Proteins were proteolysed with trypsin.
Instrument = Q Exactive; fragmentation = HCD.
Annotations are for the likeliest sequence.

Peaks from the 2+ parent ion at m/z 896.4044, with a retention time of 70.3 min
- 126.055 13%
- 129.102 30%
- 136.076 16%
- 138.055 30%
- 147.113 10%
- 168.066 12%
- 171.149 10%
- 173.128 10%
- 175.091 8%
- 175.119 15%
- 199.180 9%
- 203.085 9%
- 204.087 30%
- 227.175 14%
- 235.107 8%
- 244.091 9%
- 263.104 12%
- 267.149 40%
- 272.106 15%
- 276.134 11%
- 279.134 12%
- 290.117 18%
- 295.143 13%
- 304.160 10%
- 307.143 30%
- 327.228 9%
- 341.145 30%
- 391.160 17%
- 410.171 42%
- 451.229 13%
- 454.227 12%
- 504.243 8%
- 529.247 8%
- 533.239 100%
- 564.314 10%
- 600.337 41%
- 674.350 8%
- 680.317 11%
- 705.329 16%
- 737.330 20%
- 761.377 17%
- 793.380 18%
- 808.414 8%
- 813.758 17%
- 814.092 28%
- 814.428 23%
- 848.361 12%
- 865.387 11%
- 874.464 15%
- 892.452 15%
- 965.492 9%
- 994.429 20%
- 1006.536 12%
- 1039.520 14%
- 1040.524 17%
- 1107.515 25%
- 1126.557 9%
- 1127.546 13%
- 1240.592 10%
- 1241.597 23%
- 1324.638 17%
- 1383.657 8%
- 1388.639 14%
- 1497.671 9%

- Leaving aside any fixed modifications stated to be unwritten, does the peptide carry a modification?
  The answer is yes: carbamidomethylation on C13.

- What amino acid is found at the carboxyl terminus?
  Lysine, K.

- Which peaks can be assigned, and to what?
  147.113 is y1 +K, 307.143 is y2 +C(+57.02), 533.239 is y4 +PE, 737.330 is y6 +GF, 865.387 is y7 +Q, 994.429 is y8 +E, 1107.515 is y9 +L, 1497.671 is y12 +DFQ, 295.143 is b2 +FF, 410.171 is b3 +D, 129.102 is y1-H2O, 290.117 is y2-NH3, 848.361 is y7-NH3, 267.149 is a2, 391.160 is int(DFQ), 504.243 is int(DFQL)

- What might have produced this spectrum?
  FFDFQLEQGFPEC(+57.02)K (prob. 99%)

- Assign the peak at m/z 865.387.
  That peak, m/z 865.387, is y7: the last 7 residues (QGFPECK), charge 1+.

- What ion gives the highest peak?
  m/z 533.239 = y4; the last 4 residues (PECK), charge 1+.